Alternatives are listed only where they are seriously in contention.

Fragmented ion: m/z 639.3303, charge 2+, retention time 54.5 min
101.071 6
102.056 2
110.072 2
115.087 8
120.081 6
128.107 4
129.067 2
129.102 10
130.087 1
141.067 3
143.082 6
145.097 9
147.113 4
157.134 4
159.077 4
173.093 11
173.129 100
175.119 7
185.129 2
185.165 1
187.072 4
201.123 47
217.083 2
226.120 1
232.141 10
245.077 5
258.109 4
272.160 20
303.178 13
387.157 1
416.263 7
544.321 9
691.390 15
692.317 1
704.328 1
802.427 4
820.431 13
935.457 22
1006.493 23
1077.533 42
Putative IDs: {"SIAADEFQIAGR": "99%"}
Monoisotopic mass: 1276.6412 Da | Precursor error: +3.8 ppm | Share of listed intensity explained: 88% | Cleavages seen: 10 of 11 | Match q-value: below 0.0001 | Observed mass: 1276.646 Da | Stretches of unproven order: S1-I2
Interpreted peaks: 101.071 [immonium Q]; 102.056 [immonium E]; 115.087 [AA-CO internal]; 120.081 [immonium F]; 129.067 [AG internal]; 143.082 [AA internal]; 157.134 [IA-CO internal]; 159.077 [AD-CO internal]; 173.129 [a2]; 175.119 [y1]; 185.129 [IA internal]; 187.072 [AD internal]; 201.123 [b2]; 217.083 [DE-CO internal]; 232.141 [y2]; 245.077 [DE internal]; 258.109 [AAD internal]; 272.160 [b3]; 303.178 [y3]; 416.263 [y4]; 544.321 [y5]; 691.390 [y6]; 802.427 [y7-H2O]; 820.431 [y7]; 935.457 [y8]; 1006.493 [y9]; 1077.533 [y10]

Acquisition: The origin of the sample is Microbacterium sp. The sample: strain: HG3. Digestion enzyme: trypsin. The instrument in this experiment was Q Exactive HF.